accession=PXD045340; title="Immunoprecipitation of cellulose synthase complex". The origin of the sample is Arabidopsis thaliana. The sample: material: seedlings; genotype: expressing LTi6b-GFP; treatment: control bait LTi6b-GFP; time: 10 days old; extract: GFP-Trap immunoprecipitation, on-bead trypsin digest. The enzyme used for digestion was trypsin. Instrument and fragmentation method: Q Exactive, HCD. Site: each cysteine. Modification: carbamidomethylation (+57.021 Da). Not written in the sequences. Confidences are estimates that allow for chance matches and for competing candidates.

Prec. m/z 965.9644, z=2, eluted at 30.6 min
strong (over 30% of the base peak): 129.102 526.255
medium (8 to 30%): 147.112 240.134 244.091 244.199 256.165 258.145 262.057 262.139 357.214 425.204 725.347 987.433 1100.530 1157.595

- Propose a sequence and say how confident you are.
  1. EKVNNM(+15.99)VLFDQATYDK - high, 99%

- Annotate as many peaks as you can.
  * 147.112 = y1
* 262.139 = y2
* 425.204 = y3
* 526.255 = y4
* 725.347 = y6
* 987.433 = y8
* 1100.530 = y9
* 258.145 = b2
* 357.214 = b3
* 129.102 = y1-H2O
* 240.134 = b2-H2O
* 244.091 = DQ internal

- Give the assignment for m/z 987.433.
  m/z 987.433 represents y8, namely the last 8 residues (FDQATYDK), charge 1+.

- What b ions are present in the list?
  b2 and b3.